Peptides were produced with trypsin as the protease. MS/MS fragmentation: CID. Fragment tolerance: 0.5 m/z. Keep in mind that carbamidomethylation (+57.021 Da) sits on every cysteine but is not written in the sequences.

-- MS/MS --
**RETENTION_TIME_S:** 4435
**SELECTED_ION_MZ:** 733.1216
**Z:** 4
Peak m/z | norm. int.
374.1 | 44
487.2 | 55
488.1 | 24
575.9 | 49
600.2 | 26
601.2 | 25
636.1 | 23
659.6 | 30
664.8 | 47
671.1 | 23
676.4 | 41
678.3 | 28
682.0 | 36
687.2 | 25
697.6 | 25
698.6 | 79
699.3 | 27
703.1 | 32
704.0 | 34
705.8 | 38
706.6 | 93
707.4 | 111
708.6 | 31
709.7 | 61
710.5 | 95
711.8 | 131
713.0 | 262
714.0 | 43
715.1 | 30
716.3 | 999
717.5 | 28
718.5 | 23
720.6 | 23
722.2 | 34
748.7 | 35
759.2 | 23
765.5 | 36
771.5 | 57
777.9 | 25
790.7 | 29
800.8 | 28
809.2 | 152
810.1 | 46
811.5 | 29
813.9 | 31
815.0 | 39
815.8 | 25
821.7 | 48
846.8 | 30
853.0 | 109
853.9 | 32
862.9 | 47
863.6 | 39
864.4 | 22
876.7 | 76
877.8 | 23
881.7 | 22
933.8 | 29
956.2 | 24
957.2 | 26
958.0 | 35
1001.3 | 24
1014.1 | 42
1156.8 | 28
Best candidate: RDTINPLYDETFRYEISESLLAQR (confidence 0.98)
Mods: none
Explained intensity: 11%
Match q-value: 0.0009
Stretches of unproven order: R1-L7, Y8-E18, S19-L21, A22-R24
Fragment matches:
mz,ion
374.1,y3
687.2,y6
707.4,y17(3+)
809.2,b20-H2O(3+) or y20-H2O(3+)
853.0,b21(3+) or y21(3+)